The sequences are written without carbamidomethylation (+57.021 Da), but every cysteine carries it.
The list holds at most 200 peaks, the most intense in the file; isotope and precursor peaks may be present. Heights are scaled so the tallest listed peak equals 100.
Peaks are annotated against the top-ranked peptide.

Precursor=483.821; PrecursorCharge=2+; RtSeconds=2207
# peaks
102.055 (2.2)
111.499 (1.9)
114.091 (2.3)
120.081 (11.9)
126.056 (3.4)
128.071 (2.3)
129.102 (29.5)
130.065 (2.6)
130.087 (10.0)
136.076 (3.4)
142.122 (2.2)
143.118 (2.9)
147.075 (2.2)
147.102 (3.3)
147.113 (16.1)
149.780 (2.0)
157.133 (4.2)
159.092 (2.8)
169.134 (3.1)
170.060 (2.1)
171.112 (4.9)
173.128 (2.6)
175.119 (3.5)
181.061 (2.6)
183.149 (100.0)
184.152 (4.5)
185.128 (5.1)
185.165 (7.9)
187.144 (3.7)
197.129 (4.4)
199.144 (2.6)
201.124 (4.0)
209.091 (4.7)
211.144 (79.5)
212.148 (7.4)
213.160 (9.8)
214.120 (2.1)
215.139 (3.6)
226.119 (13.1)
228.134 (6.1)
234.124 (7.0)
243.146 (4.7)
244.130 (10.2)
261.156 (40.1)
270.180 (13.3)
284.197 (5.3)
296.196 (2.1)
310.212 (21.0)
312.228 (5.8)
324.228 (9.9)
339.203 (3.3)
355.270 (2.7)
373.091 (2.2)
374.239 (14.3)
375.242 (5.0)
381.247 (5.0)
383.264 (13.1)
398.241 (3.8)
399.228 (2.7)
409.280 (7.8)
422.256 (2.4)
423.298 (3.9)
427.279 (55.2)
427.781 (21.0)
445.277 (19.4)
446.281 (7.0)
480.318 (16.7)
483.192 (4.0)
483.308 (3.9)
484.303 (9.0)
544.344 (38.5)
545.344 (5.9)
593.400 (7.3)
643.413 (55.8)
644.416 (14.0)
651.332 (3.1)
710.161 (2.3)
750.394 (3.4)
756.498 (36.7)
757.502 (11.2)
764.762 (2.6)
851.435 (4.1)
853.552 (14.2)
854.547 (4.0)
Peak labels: {"147.113": "y1", "261.156": "y2", "374.239": "y3", "445.277": "y4", "544.344": "y5", "643.413": "y6", "756.498": "y7", "853.552": "y8", "427.279": "y8++", "211.144": "b2", "324.228": "b3", "423.298": "b4", "593.400": "b6", "129.102": "y1-H2O", "130.087": "y1-NH3", "243.146": "y2-H2O", "244.130": "y2-NH3", "183.149": "a2", "143.118": "internal VA-CO", "157.133": "internal AI-CO", "171.112": "internal VA", "185.128": "internal AI", "185.165": "internal LV-CO", "199.144": "internal VV", "213.160": "internal LV", "228.134": "internal IN", "270.180": "internal VVA", "284.197": "internal VAI", "310.212": "internal PLV", "312.228": "internal LVV", "383.264": "internal LVVA", "398.241": "internal VAIN", "409.280": "internal PLVV", "480.318": "internal PLVVA", "184.152": "a2 isotope", "212.148": "b2 isotope", "375.242": "y3 isotope", "427.781": "y8++ isotope", "446.281": "y4 isotope", "545.344": "y5 isotope", "644.416": "y6 isotope", "757.502": "y7 isotope", "854.547": "y8 isotope"}
Assignment: LPLVVAINK
Assignment confidence: 99%
Molecular formula: C46H83N11O11
Theoretical neutral mass: 965.6274 Da
Matched intensity: 83%
Bonds covered: 8 of 8
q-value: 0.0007
Order not shown by the fragments: none

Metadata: Digest: trypsin. Spectra from Q Exactive HF, fragmentation method HCD.